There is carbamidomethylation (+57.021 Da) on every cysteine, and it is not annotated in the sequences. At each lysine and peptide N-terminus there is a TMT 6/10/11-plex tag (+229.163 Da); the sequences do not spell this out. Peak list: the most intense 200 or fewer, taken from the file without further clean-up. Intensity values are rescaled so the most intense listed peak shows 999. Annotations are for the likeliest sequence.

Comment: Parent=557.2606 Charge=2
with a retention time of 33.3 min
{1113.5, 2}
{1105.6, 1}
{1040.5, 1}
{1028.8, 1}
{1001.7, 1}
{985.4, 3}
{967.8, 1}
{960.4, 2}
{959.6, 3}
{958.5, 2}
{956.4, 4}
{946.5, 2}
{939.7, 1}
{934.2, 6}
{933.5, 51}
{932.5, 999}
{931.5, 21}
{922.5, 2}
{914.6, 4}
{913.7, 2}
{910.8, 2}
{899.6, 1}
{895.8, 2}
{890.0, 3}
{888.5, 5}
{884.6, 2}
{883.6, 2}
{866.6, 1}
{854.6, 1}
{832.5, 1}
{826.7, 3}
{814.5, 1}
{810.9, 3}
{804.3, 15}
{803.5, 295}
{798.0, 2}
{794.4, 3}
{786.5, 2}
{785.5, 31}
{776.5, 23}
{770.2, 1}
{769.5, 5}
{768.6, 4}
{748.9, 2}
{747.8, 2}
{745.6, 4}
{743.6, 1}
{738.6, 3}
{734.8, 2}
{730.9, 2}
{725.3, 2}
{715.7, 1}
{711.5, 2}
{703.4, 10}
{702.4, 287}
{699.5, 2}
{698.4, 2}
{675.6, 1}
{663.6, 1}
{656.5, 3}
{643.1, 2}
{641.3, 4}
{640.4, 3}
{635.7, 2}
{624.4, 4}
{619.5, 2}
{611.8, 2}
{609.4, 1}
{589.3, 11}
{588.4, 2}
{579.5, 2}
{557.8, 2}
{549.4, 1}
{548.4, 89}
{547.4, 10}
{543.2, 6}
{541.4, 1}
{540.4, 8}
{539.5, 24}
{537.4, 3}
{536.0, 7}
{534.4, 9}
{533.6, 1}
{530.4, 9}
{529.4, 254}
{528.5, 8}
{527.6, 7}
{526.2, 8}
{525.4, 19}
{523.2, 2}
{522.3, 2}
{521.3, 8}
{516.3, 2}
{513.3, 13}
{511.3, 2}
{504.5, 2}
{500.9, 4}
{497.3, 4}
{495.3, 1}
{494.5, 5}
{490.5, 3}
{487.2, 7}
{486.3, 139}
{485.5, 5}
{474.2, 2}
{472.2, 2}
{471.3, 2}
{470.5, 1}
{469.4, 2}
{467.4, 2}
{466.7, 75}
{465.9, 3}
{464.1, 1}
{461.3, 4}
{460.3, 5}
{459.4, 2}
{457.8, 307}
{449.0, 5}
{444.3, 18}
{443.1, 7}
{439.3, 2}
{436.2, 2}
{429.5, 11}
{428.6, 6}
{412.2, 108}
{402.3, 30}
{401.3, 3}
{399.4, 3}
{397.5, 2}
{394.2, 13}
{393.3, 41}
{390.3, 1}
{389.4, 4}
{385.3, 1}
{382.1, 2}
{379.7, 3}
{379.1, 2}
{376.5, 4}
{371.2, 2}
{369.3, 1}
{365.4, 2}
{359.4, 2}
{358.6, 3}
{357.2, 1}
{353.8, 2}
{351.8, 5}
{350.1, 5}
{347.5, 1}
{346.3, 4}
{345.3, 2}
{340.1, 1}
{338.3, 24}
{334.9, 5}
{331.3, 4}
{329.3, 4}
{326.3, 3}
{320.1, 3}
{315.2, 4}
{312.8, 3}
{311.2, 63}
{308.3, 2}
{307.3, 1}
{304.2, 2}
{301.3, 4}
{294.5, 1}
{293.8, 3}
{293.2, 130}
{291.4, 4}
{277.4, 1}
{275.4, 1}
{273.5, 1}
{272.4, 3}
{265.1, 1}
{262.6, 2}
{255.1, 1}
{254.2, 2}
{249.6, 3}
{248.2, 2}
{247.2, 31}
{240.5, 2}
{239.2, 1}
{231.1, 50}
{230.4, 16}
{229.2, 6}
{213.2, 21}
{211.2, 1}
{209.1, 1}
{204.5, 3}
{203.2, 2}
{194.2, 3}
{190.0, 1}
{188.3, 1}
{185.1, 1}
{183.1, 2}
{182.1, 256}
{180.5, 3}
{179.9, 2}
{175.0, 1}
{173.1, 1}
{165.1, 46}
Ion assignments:
182.1  y1 +Y
311.2  y2 +E
412.2  y3 +T
702.4  b4
803.5  b5 +T
932.5  b6 +E
165.1  y1-NH3
293.2  y2-H2O
785.5  b5-H2O
548.4  precursor-H2O 2+
703.4  b4 isotope
786.5  b5-H2O isotope
804.3  b5 isotope
933.5  b6 isotope
Candidate: DEDITEY
Conf.: 98%
PTMs: only the fixed ones | Chemical formula: C45[13C]4H73N8[15N]O20 | Calculated monoisotopic mass: 1112.5076 Da | Intensity explained: 60% | Cleavages seen: 3 of 6 | Observed mass: 1112.507 Da | Order taken from the database: D1-I4

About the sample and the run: The sample was prepared from Mus musculus. Sample conditions: strain: Diversity Outbred; material: heart; mixed in run: 10 mice of ages 6, 12 and 18 months, both sexes. Protein digestion was performed with trypsin. Instrument: Orbitrap Fusion (fragmentation by CID). Fragment masses are of low resolution, good to about 0.5 m/z.